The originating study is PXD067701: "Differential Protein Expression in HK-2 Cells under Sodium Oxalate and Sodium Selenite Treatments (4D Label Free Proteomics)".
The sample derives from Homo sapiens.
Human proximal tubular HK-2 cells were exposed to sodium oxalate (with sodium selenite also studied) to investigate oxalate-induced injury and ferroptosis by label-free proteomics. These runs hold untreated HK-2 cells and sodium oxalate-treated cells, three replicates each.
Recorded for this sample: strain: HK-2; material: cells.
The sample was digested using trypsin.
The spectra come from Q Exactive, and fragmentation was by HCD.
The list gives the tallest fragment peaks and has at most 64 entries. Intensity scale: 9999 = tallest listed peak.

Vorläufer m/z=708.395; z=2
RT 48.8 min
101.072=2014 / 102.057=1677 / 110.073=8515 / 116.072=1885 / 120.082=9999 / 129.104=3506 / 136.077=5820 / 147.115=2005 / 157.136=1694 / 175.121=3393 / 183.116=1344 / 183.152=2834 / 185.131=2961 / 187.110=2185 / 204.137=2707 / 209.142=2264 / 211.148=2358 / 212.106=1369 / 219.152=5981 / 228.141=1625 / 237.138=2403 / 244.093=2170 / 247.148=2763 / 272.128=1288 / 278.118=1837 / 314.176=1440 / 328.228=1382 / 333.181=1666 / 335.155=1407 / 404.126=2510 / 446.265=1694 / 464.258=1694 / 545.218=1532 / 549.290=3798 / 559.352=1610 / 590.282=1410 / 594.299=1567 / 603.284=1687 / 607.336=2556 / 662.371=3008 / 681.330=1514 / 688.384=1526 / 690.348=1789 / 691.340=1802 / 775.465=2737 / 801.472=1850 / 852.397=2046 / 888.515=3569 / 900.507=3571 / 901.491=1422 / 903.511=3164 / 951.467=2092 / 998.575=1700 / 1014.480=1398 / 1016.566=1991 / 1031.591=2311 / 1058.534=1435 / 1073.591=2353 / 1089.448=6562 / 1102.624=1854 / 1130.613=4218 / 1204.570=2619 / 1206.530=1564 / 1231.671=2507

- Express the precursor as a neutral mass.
  The calculation (m/z − 1.00728) × 2 returns 1414.775 Da.

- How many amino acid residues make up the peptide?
  Its length is 12 residues.

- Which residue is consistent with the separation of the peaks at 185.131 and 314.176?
  The interval measures 129.045 and matches glutamate (E), residue mass 129.043.

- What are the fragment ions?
  * 549.29 = y4
* 175.12 = y1
* 903.51 = y7
* 662.37 = y5
* 185.13 = b2
* 775.47 = y6
* 607.34 = y10-H2O²⁺
* 1231.67 = y10
* 1031.59 = y8
* 101.07 = imm(Q)
* 1102.62 = y9
* 157.14 = a2
* 102.06 = imm(E)
* 314.18 = b3
* 335.16 = y2

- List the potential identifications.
  1) IAEAQQLITIC[Carbamidomethyl]R (high, 99%)

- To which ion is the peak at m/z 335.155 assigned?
  That's y2 at m/z 335.155, in other words the last 2 residues (CR), charge 1+.

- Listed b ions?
  b2 and b3.

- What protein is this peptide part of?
  Coatomer subunit alpha (COPA, P53621), residues 1047 to 1058.

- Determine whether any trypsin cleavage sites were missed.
  Zero missed sites.